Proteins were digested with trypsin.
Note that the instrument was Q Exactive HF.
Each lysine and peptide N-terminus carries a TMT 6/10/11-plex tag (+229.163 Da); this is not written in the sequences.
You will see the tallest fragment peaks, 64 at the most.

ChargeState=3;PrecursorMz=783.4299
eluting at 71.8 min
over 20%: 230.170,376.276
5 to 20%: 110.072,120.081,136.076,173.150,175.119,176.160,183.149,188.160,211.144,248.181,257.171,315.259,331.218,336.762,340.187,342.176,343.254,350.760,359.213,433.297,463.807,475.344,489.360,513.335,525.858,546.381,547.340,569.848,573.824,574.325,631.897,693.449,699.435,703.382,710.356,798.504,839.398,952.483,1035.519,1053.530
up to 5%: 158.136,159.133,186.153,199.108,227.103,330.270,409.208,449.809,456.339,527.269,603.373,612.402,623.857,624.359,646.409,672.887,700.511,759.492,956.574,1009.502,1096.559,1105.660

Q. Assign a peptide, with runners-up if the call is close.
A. TYTDELTPIESAVSVHK [firm, 99%]

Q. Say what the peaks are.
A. intact tag 230.170, y(1) 376.276, y(2) 513.335, b(5) 839.398, b(7) 1053.530, imm. H 110.072, y(4) 699.435, b(6) 952.483, b(4) 710.356, b(7)-H2O 1035.519, internal PIE 340.187, y(2)^2 257.171, b(1) 331.218, y(5) 798.504, imm. Y 136.076, y(3) 612.402, y(7) 956.574

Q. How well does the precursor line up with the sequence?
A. theoretical_mz=783.4298; error=+0.1 ppm.